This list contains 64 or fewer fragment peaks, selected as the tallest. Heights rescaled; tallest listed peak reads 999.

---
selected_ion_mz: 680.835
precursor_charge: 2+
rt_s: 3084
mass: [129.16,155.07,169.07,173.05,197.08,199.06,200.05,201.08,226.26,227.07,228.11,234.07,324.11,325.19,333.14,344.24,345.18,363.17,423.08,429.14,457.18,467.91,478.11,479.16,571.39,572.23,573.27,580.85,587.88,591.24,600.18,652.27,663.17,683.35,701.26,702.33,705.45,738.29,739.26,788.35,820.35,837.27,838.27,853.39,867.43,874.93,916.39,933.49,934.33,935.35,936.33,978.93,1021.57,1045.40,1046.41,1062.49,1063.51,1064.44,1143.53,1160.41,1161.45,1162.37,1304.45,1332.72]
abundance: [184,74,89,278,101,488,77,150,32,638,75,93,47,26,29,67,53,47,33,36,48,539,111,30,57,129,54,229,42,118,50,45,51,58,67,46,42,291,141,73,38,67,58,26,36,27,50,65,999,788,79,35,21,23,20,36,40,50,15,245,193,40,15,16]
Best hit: AEPEPVFIDESK, probability 99%
Mods: none; Elemental formula: C61H93N13O22; Monoisotopic mass: 1359.6558 Da; From protein: Signal transducing adapter molecule 2 (stam2.L, A0A1L8EVW6); Species: Xenopus laevis; Observed mass: 1359.655 Da
Annotated peaks: 129.16 is y1-H2O+, 173.05 is a2+, 201.08 is b2+, 234.07 is y2+, 363.17 is y3+, 467.91 is y8++, 478.11 is y4+, 479.16 is y4+ isotope, 572.23 is y10-H2O++ or y10-NH3++, 580.85 is y10++, 591.24 is y5+, 738.29 is y6+, 739.26 is y6+ isotope, 820.35 is y7-NH3+, 916.39 is y8-H2O+, 934.33 is y8+, 1045.40 is y9-H2O+, 1063.51 is y9+, 1143.53 is y10-NH3+, 1160.41 is y10+, 1161.45 is y10+ isotope

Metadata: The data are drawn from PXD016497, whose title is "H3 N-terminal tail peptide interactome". Sample from Xenopus laevis. Sample details: material: egg extract; extract: biotinylated H3.3 N-terminal tail peptide pull-down, streptavidin beads. Digestion: trypsin. Setup: Orbitrap Fusion, HCD. Low-resolution MS/MS; allow 0.5 m/z on fragment masses.